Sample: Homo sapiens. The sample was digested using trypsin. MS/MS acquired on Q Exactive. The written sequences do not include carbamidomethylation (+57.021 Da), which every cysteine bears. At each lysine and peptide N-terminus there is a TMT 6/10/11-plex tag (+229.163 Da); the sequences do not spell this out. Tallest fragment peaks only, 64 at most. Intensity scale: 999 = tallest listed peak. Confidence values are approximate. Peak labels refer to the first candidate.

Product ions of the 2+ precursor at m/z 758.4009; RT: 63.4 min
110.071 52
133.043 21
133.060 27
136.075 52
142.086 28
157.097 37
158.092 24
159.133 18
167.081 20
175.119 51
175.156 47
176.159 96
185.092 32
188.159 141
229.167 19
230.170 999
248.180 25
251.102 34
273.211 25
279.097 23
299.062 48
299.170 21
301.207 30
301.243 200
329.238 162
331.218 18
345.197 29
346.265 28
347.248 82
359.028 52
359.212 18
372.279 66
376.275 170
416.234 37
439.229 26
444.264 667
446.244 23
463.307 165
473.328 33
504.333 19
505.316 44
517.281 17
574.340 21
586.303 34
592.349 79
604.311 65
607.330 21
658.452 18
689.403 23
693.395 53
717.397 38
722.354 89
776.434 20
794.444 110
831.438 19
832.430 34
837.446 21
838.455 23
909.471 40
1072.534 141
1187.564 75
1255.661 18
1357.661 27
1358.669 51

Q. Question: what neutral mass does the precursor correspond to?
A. With 1.00728 as the proton mass, (m/z − 1.00728) × 2 = 1514.787 Da.

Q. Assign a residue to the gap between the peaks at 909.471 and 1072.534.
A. Difference 163.063, in line with tyrosine (Y) (residue mass 163.063).

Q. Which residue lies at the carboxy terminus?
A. It is lysine (K).

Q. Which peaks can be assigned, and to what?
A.
376.275: y1 +K
463.307: y2 +S
592.349: y3 +E
693.395: y4 +T
794.444: y5 +T
909.471: y6 +D
1072.534: y7 +Y
1187.564: y8 +N(+0.98)
329.238: b1 +V
444.264: b2 +N(+0.98)
607.330: b3 +Y
722.354: b4 +D
574.340: y3-H2O
776.434: y5-H2O
301.243: a1
251.102: internal N(+0.98)Y-CO
279.097: internal N(+0.98)Y
136.075: Y immonium
230.170: tag ion

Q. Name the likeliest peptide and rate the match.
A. VN(+0.98)YDTTESK, 0.99

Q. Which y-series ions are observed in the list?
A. y1, y2, y3, y4, y5, y6, y7 and y8.

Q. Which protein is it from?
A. U1 small nuclear ribonucleoprotein 70 kDa (SNRNP70, P08621), residues 110 to 118.

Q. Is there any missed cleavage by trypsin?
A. No missed sites.